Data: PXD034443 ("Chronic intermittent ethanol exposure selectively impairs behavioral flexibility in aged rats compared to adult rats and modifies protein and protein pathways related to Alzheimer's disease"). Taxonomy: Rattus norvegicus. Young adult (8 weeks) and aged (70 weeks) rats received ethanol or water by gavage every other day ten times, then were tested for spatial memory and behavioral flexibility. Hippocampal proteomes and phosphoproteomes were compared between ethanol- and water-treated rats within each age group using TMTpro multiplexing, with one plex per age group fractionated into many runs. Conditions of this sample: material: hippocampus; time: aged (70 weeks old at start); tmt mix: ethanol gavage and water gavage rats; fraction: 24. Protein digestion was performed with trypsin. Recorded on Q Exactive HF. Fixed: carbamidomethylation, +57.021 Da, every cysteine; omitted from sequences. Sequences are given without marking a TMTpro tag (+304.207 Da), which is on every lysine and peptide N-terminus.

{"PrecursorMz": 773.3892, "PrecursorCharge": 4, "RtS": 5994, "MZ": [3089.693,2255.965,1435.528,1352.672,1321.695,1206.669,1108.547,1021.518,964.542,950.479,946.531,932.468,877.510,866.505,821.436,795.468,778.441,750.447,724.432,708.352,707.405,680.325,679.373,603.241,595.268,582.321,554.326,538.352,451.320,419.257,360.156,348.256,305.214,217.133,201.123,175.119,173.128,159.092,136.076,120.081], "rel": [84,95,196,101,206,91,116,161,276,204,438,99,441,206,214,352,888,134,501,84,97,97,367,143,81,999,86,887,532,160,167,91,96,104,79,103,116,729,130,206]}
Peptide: NYPVVSIEDPFDQDDWAAWSK
Conf.: confident, 99%
Mods: only the fixed ones | Molecular formula: C130[13C]14H206N28[15N]4O43 | Theoretical neutral mass: 3089.5268 Da | Matched intensity: 82% | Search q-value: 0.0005 | Protein match: Gamma-enolase (Eno2, P07323) | Location: 286-306 | Neutral mass: 3089.528 Da
Assigned peaks: 120.081 (Imm-F), 136.076 (Imm-Y), 159.092 (Imm-W), 173.128 (internal SI-CO), 201.123 (internal SI), 305.214 (cleaved tag), 360.156 (internal DPF), 419.257 (b1), 451.320 (y1), 538.352 (y2), 554.326 (a2), 582.321 (b2), 603.241 (internal PFDQD), 679.373 (b3), 707.405 (y3-NH3), 724.432 (y3), 750.447 (a4), 778.441 (b4), 795.468 (y4), 866.505 (y5), 877.510 (b5), 946.531 (b6-H2O), 964.542 (b6), 1206.669 (b8), 1321.695 (b9)